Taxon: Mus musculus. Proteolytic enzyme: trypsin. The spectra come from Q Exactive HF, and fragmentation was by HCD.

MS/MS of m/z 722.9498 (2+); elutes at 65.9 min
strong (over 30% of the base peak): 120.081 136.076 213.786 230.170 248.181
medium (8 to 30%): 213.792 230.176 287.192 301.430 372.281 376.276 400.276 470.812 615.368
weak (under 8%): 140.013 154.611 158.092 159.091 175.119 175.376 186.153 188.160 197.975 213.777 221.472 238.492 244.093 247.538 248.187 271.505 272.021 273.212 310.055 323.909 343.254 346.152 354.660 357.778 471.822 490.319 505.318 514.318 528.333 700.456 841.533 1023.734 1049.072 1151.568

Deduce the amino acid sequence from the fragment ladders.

The precursor at m/z 722.9498, charge 2+, has a neutral mass of 1443.885 Da.

b ladder as read from the N-terminus, with a proton (1.007) as the base:
b1 287.192: +286.185 = G with the terminal +229.16
b2 400.276: +113.084 = L/I
b3 528.333: +128.057 = Q
b4 615.368: +87.035 = S
b6 841.533: +226.165 = a mass that would fit L/I + L/I
Remainder from the last b ion to MH+ minus water: 585.35 = a gap of unknown composition

Reading, N- to C-terminus: (tmt)-GLQS<gap 226.165><gap 585.35> (unresolved stretches are given as masses). Each L may be isoleucine.

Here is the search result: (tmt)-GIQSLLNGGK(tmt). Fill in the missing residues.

226.165 Da is LL, whose residues add up to 226.168.
585.35 Da is NGGK(tmt), whose residues add up to 585.344.
Calculated mass 1443.882 Da; observed 1443.885 Da.

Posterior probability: 99%
Peak labels: {"376.276": "y1", "490.319": "y3", "287.192": "b1", "400.276": "b2", "528.333": "b3", "615.368": "b4", "841.533": "b6", "372.281": "a2", "230.170": "tag ion"}